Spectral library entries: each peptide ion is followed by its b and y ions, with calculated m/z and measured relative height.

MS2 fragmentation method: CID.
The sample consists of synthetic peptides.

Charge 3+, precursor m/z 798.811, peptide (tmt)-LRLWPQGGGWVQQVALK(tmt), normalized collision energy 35
343.254 0.05 b1;
376.276 0.31 y1;
448.289 0.01 b5++;
458.295 0.02 y6++;
489.360 0.21 y2;
499.355 0.06 b2;
512.319 0.04 b6++;
540.829 0.04 b7++;
560.397 0.54 y3;
569.340 0.09 b8++;
597.851 0.10 b9++;
612.439 0.06 b3;
629.379 0.03 y9++;
657.890 0.04 y10++;
659.465 0.37 y4;
686.401 0.04 y11++;
690.891 0.50 b10++;
740.425 0.52 b11++;
750.430 0.07 y12++;
787.524 0.38 y5;
804.454 0.11 b12++;
868.483 1.00 b13++;
891.996 0.10 y14++;
895.572 0.03 b5;
915.582 0.19 y6;
918.018 0.33 b14++;
948.538 0.04 y15++;
953.536 0.35 b15++;
1010.078 0.28 b16++;
1014.651 0.17 y7;
1023.630 0.05 b6;
1026.589 0.13 y16++;
1080.652 0.02 b7;
1137.673 0.02 b8;
1194.694 0.04 b9;
1200.730 0.02 y8;
1257.752 0.01 y9;
1380.774 0.07 b10;
1479.842 0.07 b11;
1607.901 0.02 b12

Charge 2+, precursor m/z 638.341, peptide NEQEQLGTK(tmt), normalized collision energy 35
244.093 0.03 b2;
372.151 0.07 b3;
376.276 0.36 y1;
388.247 0.01 y5++;
477.323 0.24 y2;
501.194 0.12 b4;
516.798 0.24 y7++;
534.345 1.00 y3;
581.319 0.05 y8++;
629.253 0.86 b5;
647.429 0.25 y4;
742.337 0.53 b6;
775.488 0.16 y5;
799.358 0.08 b7;
900.406 0.13 b8;
904.530 0.13 y6;
1032.589 0.03 y7

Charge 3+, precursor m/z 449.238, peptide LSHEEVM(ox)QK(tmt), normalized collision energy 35
252.671 0.18 y2++;
326.189 0.75 y3++;
338.182 0.02 b3;
348.172 0.02 b6++;
375.723 0.18 y4++;
376.276 0.67 y1;
421.689 0.73 b7++;
467.225 0.05 b4;
485.719 0.40 b8++;
504.334 1.00 y2;
573.295 0.05 y7++;
596.267 0.10 b5;
616.811 0.04 y8++;
651.370 0.02 y3;
695.336 0.35 b6;
842.371 0.09 b7

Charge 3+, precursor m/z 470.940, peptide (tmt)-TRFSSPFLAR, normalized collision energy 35
175.119 0.23 y1;
244.163 0.16 b2++;
246.156 0.05 y2;
253.658 0.01 y4++;
302.184 0.17 y5++;
317.697 0.05 b3++;
331.218 0.04 b1;
345.700 0.01 y6++;
359.240 0.15 y3;
361.213 0.07 b4++;
404.729 0.23 b5++;
453.256 0.11 b6++;
462.751 0.02 y8++;
487.319 0.01 b2;
506.309 0.21 y4;
526.790 0.44 b7++;
540.801 0.02 y9++;
583.332 1.00 b8++;
603.361 0.63 y5;
618.851 0.92 b9++;
690.393 0.10 y6;
777.425 0.07 y7;
808.451 0.01 b5;
924.494 0.06 y8;
1052.573 0.06 b7